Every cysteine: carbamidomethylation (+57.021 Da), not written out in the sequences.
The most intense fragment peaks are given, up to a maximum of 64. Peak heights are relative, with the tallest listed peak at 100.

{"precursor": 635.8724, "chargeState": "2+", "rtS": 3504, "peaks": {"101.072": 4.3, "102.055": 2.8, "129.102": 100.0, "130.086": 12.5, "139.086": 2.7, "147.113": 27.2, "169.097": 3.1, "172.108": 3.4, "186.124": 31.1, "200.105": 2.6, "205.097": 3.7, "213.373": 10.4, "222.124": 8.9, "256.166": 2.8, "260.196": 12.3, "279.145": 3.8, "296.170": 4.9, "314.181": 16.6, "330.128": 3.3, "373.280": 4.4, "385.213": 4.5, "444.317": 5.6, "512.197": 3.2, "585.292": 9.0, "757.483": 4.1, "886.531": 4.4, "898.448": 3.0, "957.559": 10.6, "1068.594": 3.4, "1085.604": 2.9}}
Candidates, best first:
#1 GKQAEEALAILK (firm)
Elemental formula: C56H99N15O18; Bond coverage: 8 of 11; From protein: Large ribosomal subunit protein uL22 (rplV, A0A147F585); Order taken from the database: G1-K2, E6-L8
Peak labels:
- 147.113: y1 +K
- 260.196: y2 +L
- 373.280: y3 +I
- 444.317: y4 +A
- 757.483: y7 +EAL
- 886.531: y8 +E
- 957.559: y9 +A
- 1085.604: y10 +Q
- 186.124: b2 +GK
- 314.181: b3 +Q
- 385.213: b4 +A
- 898.448: b9
- 129.102: y1-H2O
- 130.086: y1-NH3
- 1068.594: y10-NH3
- 169.097: b2-NH3
- 296.170: b3-H2O
- 172.108: QA-CO internal
- 200.105: QA internal
- 256.166: ALA internal
- 330.128: AEE internal
- 101.072: imm(Q)
- 102.055: imm(E)

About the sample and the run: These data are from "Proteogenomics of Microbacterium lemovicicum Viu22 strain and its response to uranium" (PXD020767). The sample was taken from Microbacterium sp. LEw-1055. Experimental condition: strain: Viu22. Digestion protease: trypsin. Which instrument? Q Exactive HF.